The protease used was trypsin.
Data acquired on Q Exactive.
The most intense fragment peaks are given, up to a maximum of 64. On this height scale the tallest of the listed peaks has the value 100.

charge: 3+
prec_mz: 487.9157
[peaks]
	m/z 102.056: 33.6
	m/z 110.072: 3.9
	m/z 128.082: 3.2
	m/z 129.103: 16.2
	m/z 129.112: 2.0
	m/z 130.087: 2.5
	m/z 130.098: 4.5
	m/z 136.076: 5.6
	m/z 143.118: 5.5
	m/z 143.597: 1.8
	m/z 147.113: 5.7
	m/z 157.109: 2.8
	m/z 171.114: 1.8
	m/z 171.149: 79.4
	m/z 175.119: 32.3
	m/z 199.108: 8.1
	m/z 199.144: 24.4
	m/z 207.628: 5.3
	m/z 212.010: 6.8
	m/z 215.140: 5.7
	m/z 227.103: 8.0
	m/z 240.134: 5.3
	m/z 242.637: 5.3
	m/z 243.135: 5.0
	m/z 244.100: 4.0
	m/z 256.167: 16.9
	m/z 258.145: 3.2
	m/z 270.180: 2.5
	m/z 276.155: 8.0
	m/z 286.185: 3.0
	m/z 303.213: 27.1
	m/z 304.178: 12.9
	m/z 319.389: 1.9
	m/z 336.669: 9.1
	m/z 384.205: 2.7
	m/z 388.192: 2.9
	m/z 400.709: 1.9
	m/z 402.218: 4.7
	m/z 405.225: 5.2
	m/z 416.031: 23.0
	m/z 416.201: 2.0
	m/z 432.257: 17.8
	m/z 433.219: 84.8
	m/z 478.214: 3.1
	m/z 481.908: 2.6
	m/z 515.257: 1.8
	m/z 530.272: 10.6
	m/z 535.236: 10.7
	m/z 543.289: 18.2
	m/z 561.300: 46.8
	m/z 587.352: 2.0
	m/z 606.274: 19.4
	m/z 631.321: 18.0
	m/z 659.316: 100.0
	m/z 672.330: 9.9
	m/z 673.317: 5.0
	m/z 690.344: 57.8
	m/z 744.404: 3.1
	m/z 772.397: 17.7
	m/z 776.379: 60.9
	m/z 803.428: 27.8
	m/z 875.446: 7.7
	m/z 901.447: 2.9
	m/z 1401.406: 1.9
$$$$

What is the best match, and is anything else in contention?
RFEPELEEEKR
Reliability: 0.99

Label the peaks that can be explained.
175.119 = y(1)+ +R, 303.213 = y(2)+ +K, 432.257 = y(3)+ +E, 561.300 = y(4)+ +E, 690.344 = y(5)+ +E, 803.428 = y(6)+ +L, 402.218 = y(6)++, 515.257 = y(8)++ +PE, 304.178 = b(2)+ +RF, 433.219 = b(3)+ +E, 530.272 = b(4)+ +P, 659.316 = b(5)+ +E, 772.397 = b(6)+ +L, 901.447 = b(7)+ +E, 157.109 = y(1)-H2O+, 286.185 = y(2)-NH3+, 143.597 = y(2)-NH3++, 207.628 = y(3)-H2O++, 543.289 = y(4)-H2O+, 672.330 = y(5)-H2O+, 673.317 = y(5)-NH3+, 336.669 = y(5)-H2O++, 129.112 = a(1)+, 405.225 = a(3)+, 631.321 = a(5)+, 744.404 = a(6)+, 481.908 = prec-H2O+++, 199.108 = int. EP-CO, 215.140 = int. EL-CO, 227.103 = int. EP, 240.134 = int. EK-H2O, 243.135 = int. EL, 258.145 = int. EK, 102.056 = imm(E)

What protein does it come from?
Glycerol kinase (glpK, P18157), residues 468 to 478.

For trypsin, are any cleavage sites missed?
No cut occurred after R1 and K10, so the count is 2.